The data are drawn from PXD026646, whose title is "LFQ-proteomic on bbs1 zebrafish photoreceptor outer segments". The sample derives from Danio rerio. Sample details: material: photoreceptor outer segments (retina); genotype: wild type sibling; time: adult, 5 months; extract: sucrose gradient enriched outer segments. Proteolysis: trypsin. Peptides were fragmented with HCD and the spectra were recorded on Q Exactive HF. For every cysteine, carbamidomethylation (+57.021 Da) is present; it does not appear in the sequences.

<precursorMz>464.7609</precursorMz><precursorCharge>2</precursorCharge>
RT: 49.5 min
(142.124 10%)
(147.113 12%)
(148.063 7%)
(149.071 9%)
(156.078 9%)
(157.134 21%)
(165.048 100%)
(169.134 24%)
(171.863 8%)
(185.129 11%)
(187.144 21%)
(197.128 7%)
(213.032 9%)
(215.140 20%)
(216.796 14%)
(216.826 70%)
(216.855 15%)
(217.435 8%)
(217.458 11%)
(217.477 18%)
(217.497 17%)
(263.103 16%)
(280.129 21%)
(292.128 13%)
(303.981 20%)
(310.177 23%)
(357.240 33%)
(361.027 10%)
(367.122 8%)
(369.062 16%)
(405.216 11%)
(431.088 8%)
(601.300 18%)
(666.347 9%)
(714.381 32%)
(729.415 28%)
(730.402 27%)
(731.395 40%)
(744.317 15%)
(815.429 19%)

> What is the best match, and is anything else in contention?
LTLYQYK 98%

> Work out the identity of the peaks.
147.113  y1
187.144  a2
197.128  b2-H2O
215.140  b2
310.177  y2
601.300  y4
714.381  y5
815.429  y6

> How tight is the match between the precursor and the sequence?
From the calculated m/z, 464.7606, an error of +0.7 ppm follows.

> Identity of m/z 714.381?
The peak at m/z 714.381 comes from y5, that is, the last 5 residues (LYQYK), charge 1+.

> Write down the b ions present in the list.
b2.